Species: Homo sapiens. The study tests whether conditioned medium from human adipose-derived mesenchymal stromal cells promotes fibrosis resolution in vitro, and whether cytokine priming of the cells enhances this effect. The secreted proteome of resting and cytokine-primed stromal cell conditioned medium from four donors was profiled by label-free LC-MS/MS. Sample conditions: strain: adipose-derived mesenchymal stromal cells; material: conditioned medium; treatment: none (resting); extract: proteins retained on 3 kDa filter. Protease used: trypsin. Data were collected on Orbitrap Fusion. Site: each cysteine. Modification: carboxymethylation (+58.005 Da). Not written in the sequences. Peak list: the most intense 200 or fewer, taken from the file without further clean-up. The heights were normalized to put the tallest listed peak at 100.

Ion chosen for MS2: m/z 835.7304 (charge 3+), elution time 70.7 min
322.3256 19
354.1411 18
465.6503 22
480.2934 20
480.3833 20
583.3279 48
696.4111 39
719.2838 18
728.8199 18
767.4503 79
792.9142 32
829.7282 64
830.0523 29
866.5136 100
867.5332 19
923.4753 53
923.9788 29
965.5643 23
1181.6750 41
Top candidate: QQNCQGGFSSTQDTVVALHALSR (probable, 90%)
PTMs: only the fixed ones
Chemical formula: C103H165N33O38S
Monoisotopic mass: 2504.1714 Da
Intensity explained: 77%
Backbone bonds with an ion: 7 of 22
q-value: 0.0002
Protein's organism: Bos taurus
Interpreted peaks: 866.5136 [y8], 767.4503 [y7], 829.7282 [precursor-H2O+++], 923.4753 [y18++], 583.3279 [y5], 1181.6750 [y11], 696.4111 [y6], 792.9142 [y15++], 830.0523 [precursor-NH3+++], 923.9788 [y18++ M+1], 354.1411 [b3-NH3]